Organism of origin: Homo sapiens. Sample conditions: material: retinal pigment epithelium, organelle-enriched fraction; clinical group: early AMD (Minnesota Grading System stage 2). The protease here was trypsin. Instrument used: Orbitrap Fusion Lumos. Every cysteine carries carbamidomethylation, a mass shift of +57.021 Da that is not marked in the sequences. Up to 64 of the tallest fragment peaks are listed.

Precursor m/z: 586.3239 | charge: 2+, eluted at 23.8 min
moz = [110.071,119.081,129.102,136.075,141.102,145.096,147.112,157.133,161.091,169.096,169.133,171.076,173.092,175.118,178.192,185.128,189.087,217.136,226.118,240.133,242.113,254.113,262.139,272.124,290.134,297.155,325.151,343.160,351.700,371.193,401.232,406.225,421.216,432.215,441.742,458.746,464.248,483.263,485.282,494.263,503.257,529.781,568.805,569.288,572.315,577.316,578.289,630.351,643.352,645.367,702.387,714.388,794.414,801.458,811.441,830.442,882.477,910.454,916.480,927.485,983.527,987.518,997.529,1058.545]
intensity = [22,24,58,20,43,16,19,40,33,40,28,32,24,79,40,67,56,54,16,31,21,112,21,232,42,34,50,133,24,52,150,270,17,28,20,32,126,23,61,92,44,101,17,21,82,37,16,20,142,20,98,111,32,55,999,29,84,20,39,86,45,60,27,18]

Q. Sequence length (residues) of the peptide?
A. 12 residues in total.

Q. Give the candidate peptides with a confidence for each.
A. LAADVGK(+14.02)AGAER
Probability correct: 0.90

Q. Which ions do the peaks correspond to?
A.
* 157.13 = a2
* 175.12 = y1
* 185.13 = b2
* 272.12 = DVG internal
* 343.16 = ADVG internal
* 351.70 = y7^2
* 371.19 = b4
* 401.23 = y8^2
* 432.22 = y4
* 458.75 = y9^2
* 494.26 = y10^2
* 503.26 = y5
* 529.78 = y11^2
* 577.32 = p-18^2
* 645.37 = y6
* 702.39 = y7
* 801.46 = y8
* 916.48 = y9
* 987.52 = y10
* 997.53 = b11
* 1058.55 = y11

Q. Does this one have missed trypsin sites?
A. Zero missed sites.

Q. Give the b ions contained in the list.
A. b2, b4 and b11.

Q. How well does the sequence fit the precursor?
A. The theoretical value, m/z 586.3251, yields a relative error of -2.1 ppm.

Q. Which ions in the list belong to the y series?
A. y1, y4, y5, y6, y7, y8, y9, y10 and y11.